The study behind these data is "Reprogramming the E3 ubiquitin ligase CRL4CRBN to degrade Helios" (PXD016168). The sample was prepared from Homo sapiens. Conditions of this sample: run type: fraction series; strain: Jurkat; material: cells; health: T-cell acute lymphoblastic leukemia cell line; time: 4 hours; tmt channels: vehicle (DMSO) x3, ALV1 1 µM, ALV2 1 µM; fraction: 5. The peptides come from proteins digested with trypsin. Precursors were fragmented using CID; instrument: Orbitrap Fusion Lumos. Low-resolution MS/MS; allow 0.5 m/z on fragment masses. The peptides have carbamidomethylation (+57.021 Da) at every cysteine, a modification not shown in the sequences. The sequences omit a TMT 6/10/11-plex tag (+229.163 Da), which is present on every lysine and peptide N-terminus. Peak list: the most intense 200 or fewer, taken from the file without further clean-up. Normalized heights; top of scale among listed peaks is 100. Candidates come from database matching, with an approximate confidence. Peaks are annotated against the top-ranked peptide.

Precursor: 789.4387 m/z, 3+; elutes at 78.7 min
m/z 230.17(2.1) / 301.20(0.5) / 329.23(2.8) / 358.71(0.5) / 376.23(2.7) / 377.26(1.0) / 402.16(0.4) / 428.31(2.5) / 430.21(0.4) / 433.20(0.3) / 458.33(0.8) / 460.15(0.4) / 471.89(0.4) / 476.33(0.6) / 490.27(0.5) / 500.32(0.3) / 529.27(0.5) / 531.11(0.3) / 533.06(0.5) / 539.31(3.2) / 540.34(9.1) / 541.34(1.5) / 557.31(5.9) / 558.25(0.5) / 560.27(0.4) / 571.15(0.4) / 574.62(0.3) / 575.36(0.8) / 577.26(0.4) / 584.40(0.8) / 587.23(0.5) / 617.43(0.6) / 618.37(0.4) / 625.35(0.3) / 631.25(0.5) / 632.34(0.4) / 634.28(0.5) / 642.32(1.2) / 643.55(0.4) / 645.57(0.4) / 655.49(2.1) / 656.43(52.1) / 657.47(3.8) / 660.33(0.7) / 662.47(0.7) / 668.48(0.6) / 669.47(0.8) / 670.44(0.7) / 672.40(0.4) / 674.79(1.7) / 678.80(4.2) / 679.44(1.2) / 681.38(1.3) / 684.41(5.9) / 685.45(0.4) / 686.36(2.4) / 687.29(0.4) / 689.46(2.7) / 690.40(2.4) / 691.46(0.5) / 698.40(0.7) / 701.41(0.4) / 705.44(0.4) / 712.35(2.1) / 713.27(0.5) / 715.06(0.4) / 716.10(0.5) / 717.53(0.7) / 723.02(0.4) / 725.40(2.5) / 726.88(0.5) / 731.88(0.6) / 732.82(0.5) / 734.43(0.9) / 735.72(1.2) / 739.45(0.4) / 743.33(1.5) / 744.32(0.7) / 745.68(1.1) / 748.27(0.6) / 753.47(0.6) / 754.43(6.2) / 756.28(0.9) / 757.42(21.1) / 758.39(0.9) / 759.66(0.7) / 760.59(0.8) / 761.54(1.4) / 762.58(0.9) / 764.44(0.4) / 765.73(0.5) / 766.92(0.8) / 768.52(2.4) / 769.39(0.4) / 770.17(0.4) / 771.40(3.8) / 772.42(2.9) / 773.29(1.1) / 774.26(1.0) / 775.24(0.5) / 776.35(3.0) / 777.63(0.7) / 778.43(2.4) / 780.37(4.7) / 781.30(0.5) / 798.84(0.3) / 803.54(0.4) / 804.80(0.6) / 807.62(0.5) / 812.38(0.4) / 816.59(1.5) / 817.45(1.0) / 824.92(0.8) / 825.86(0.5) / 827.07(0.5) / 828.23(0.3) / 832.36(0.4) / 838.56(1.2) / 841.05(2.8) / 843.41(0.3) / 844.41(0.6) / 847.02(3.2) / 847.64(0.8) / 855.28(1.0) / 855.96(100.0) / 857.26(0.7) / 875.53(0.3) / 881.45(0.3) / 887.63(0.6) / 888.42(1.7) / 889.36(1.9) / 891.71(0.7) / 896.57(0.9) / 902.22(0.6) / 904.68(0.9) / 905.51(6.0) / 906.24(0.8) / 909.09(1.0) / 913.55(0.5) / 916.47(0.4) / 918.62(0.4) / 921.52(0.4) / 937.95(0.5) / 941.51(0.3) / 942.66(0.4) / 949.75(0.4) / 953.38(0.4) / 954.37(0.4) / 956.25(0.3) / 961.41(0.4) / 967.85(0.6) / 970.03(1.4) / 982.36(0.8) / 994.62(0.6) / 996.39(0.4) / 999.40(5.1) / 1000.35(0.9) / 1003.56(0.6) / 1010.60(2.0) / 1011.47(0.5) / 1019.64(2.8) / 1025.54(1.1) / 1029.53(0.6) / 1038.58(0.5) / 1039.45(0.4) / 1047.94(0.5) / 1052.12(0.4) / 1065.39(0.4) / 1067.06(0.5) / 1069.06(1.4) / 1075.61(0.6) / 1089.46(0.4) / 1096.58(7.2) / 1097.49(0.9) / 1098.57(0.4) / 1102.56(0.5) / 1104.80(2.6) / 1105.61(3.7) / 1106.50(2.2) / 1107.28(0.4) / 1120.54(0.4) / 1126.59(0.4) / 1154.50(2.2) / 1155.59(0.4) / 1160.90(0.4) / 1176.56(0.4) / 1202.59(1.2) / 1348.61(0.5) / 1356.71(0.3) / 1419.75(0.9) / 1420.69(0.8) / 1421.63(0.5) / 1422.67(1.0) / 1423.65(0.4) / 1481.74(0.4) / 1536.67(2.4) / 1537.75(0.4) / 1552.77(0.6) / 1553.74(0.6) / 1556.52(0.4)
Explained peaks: {"428.31": "b2", "539.31": "y5-H2O", "540.34": "y5-NH3", "541.34": "y5-NH3 isotope", "557.31": "y5", "558.25": "y5 isotope", "656.43": "b4", "657.47": "b4 isotope", "678.80": "y10++", "684.41": "b8++", "686.36": "y6", "687.29": "y6 isotope", "776.35": "b10++", "841.05": "b11++", "847.02": "y13-H2O++", "855.96": "y13++", "905.51": "b12++", "999.40": "y9", "1000.35": "y9 isotope", "1019.64": "y16++", "1096.58": "b16++"}
Peptide: VVIDPQEKPSEEPLGDR (confidence 99%)
Modifications: only the fixed ones | Error: +2.0 ppm | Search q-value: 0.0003 | Protein match: 3'-5' RNA nuclease TATDN2 (TATDN2, Q93075) | Position in protein: 275-291 | Neutral mass: 2365.294 Da | Residues whose order the peaks leave open: I3-D4, P5-E7, P9-S10, P13-D16